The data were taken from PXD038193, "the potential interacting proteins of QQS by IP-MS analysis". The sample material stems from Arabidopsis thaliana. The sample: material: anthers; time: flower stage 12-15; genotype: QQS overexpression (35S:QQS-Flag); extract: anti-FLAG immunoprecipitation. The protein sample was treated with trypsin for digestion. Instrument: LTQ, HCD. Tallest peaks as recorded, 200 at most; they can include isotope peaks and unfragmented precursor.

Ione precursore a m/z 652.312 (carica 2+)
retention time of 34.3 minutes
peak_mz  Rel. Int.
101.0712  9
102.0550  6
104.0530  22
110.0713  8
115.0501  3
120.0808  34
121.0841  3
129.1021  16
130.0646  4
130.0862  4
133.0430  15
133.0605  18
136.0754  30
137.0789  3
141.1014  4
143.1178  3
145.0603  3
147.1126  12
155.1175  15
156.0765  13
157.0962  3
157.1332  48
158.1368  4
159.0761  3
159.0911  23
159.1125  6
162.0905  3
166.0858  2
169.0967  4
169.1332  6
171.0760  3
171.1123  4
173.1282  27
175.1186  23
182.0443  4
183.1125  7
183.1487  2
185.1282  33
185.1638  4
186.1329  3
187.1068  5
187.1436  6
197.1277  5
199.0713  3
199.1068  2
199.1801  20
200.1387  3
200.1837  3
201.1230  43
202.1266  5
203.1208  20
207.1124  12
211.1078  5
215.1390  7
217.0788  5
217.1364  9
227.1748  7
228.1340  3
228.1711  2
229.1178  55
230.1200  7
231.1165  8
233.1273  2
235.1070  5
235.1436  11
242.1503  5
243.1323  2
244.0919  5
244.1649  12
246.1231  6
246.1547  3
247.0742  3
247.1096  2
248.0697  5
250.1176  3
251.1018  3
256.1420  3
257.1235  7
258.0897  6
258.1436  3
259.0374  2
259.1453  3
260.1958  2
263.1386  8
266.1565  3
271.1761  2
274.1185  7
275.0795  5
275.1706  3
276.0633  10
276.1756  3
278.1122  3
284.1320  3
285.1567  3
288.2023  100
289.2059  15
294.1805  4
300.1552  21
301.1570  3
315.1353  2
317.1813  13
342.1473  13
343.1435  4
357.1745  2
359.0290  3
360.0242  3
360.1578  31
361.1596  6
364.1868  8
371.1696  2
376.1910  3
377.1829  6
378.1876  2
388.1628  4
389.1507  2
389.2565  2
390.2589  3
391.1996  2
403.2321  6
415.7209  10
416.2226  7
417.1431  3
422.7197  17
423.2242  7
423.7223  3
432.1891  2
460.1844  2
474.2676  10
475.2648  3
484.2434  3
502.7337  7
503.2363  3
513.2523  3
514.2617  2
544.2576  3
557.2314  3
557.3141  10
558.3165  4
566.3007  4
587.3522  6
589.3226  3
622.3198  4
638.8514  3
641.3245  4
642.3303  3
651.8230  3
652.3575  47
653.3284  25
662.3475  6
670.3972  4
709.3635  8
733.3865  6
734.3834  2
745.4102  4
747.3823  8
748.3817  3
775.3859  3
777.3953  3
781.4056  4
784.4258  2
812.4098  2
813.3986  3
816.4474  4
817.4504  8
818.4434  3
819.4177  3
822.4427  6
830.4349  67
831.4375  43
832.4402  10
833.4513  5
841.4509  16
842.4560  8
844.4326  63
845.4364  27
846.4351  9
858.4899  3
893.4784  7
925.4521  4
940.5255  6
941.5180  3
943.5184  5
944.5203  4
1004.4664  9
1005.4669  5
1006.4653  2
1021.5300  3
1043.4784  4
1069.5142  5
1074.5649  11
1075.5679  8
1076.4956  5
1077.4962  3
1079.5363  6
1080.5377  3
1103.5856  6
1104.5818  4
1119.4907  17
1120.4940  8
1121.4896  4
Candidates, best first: {"ALDC[Carbamidomethyl]PC[Carbamidomethyl]IADLR": "very strong"}
Mods: carbamidomethylation on C4 and carbamidomethylation on C6
Bonds covered: 9 of 10
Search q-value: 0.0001
Observed mass: 1302.609 Da
Peak identities:
imm(C(cam)): 133.0430
a2: 157.1332
a2 isotope: 158.1368
y1: 175.1186
b2: 185.1282
b2 isotope: 186.1329
y2-NH3: 271.1761
y2: 288.2023
y2 isotope: 289.2059
y5 2+: 294.1805
b3: 300.1552
b3 isotope: 301.1570
internal LDC[Carbamidomethyl]: 389.1507
y3: 403.2321
y7 2+: 422.7197
y7 2+ isotope: 423.2242
y7 2+ 2nd isotope: 423.7223
a4: 432.1891
b4: 460.1844
y4: 474.2676
y8 2+: 502.7337
y8 2+ isotope: 503.2363
b5: 557.2314
y5: 587.3522
y6: 747.3823
y6 isotope: 748.3817
y7: 844.4326
y7 isotope: 845.4364
y7 2nd isotope: 846.4351
y8: 1004.4664
y8 isotope: 1005.4669
y8 2nd isotope: 1006.4653
y9: 1119.4907
y9 isotope: 1120.4940
y9 2nd isotope: 1121.4896